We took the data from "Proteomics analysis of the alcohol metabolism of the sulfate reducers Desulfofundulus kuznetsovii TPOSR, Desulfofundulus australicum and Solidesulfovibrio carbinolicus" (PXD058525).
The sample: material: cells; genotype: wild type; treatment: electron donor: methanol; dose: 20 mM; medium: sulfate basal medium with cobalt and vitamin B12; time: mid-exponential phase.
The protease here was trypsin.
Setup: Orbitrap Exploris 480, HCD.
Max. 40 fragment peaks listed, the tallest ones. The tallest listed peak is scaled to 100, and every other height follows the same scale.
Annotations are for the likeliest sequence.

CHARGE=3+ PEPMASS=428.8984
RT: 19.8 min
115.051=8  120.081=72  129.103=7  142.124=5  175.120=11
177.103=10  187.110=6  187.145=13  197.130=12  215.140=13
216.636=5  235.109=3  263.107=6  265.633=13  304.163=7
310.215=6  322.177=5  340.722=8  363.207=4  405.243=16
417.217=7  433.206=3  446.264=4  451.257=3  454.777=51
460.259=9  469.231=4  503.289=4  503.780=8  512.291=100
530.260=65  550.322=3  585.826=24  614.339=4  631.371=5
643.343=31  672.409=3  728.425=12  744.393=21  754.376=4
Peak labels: y_1 +R (175.120) | y_5++ (340.722) | y_6++ +E (405.243) | y_7++ +V (454.777) | y_8++ +D (512.291) | y_9++ +F (585.826) | y_10++ +G (614.339) | b_2 +GG (115.051) | y_3-NH3 (451.257) | y_4-NH3 (550.322) | y_7-NH3++ (446.264) | y_8-H2O++ (503.289) | y_8-NH3++ (503.780) | imm(F) (120.081)
Suggested sequence: GGFDVEIVHRR
Match confidence: fairly high
Modified residues: none | Formula: C56H89N19O16 | Explained intensity: 53% | Cleavages seen: 7 of 10 | From protein: 30S ribosomal protein S1 (C3Y92_12240, A0A4P6HRL5) | Position in protein: 129-139 | Precursor neutral mass: 1283.673 Da
Further peaks fit a co-eluting peptide: AKYPPPEELIK, 3+, precursor 428.91. Ions: b_3 (363.207) | b_4 (460.259) | y_5 (631.371) | y_6 (728.425)